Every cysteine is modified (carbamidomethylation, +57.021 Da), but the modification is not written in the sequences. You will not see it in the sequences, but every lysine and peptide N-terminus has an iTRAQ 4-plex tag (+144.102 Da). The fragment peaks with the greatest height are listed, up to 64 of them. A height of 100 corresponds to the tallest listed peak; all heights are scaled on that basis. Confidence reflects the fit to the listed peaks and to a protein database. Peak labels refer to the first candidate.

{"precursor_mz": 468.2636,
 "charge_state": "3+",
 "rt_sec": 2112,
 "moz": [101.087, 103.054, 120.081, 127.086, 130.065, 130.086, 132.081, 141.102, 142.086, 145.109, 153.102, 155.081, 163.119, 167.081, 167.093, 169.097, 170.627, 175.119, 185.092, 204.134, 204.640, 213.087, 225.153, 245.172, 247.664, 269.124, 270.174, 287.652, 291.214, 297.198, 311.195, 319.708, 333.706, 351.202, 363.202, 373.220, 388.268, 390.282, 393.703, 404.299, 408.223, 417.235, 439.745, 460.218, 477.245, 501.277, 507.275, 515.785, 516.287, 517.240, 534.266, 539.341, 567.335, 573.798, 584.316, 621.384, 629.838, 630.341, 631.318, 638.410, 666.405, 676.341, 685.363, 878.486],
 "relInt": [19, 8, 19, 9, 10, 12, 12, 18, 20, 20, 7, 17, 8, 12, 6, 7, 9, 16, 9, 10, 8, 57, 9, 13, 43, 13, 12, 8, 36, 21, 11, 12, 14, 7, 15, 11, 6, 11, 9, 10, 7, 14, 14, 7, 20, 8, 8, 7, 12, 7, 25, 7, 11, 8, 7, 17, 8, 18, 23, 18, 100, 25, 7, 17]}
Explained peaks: 175.119: y1 +R | 515.785: y8++ | 373.220: b2 +ID | 501.277: b3 +Q | 685.363: y5-NH3 | 507.275: y8-NH3++ | 584.316: b4-H2O | 145.109: whole tag
First choice: IDQTVEELRR
P(correct): 0.90
Molecular formula: C56[13C]3H103N18[15N]O20 | Backbone bonds with an ion: 3 of 9 | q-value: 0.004 | Source protein: Apolipoprotein A-IV (APOA4, P06727) | Location: 212-221 | Organism: Homo sapiens | Order not fixed by the main ion series: I1-D2, T4-R9

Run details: Source organism: Homo sapiens. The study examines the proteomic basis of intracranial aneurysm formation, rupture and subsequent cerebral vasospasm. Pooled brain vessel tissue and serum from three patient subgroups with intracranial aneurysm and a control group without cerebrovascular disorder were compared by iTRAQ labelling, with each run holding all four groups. Recorded for this sample: material: brain vessel tissue; groups in itraq mix: control and three intracranial aneurysm subgroups (pooled). Digest: trypsin. Instrument and fragmentation method: LTQ Orbitrap, HCD.